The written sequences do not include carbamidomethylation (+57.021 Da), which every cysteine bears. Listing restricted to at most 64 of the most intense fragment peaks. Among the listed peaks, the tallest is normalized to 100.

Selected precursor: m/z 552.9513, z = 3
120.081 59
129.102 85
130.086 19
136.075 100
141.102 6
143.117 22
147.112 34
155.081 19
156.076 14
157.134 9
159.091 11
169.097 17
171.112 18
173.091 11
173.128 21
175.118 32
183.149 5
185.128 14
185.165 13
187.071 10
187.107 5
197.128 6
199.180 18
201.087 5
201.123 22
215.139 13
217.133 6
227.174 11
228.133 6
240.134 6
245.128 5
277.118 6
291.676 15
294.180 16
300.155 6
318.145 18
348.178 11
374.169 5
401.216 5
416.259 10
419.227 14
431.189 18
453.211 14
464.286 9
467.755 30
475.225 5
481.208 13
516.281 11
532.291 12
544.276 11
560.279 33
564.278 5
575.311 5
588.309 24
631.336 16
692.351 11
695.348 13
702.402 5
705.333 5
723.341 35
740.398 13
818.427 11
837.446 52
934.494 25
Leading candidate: GGKPGYYPPFEGIFK (99%)
Backbone bonds with an ion: 7 of 14
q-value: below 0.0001
Protein match: Chlorophyll a-b binding protein, chloroplastic (PANT1444_LOCUS21452, A0A7S0I5U4)
Protein positions: 172-186
Protein's organism: Phaeocystis antarctica
Annotation:
120.081 59 imm(F)
129.102 85 y(1)-H2O+
130.086 19 y(1)-NH3+
136.075 100 imm(Y)
141.102 6 ?
143.117 22 int GI-CO
147.112 34 y(1)+
155.081 19 int PG
156.076 14 ?
157.134 9 ?
159.091 11 ?
169.097 17 ?
171.112 18 int GI
173.091 11 ?
173.128 21 ?
175.118 32 ?
183.149 5 ?
185.128 14 ?
185.165 13 ?
187.071 10 int EG
187.107 5 ?
197.128 6 ?
199.180 18 ?
201.087 5 ?
201.123 22 ?
215.139 13 ?
217.133 6 int PF-CO
227.174 11 ?
228.133 6 ?
240.134 6 ?
245.128 5 int PF
277.118 6 int FE
291.676 15 ?
294.180 16 y(2)+
300.155 6 int EGI
318.145 18 int PGY
348.178 11 ?
374.169 5 int PFE
401.216 5 ?
416.259 10 ?
419.227 14 y(7)++
431.189 18 int PFEG
453.211 14 ?
464.286 9 y(4)+
467.755 30 y(8)++
475.225 5 ?
481.208 13 int PGYY
516.281 11 ?
532.291 12 ?
544.276 11 int PFEGI
560.279 33 b(6)+
564.278 5 ?
575.311 5 y(5)-H2O+
588.309 24 ?
631.336 16 ?
692.351 11 ?
695.348 13 a(7)+
702.402 5 ?
705.333 5 b(7)-H2O+
723.341 35 b(7)+
740.398 13 y(6)+
818.427 11 ?
837.446 52 y(7)+
934.494 25 y(8)+

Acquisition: Sampled organism(s): Phaeocystis antarctica. The protein sample was treated with trypsin for digestion. Measurements were performed with Q Exactive as the instrument.